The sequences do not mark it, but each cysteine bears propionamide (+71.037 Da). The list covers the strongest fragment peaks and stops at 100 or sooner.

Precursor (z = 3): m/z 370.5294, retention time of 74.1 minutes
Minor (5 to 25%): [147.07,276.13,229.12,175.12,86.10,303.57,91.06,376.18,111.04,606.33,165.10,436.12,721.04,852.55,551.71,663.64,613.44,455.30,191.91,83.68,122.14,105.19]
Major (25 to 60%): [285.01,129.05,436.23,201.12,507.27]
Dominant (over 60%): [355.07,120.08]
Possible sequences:
1) DLFQVAFNR (confident)
Modified residues: none; Formula: C51H76N14O14; Calculated mass: 1108.5665 Da; Precursor mass error: -0.2 ppm; Intensity explained: 39%; Backbone bonds with an ion: 6 of 8; Protein's organism: Bos taurus; Residues the ladder does not order: D1-L2, F7-N8
Interpreted peaks: 175.12 (y1), 436.23 (y3), 507.27 (y4), 606.33 (y5), 229.12 (b2), 376.18 (b3), 201.12 (a2), 86.10 (imm. L/I), 120.08 (imm. F)

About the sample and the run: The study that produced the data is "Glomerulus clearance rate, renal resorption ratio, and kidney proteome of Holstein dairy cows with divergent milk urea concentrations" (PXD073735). Sampled organism(s): Bos taurus. Sample details: strain: German Holstein; material: kidney cortex and medulla; medium: total mixed ration, 15% crude protein. Proteins were subjected to digestion with trypsin. Spectrometer: Q Exactive HF.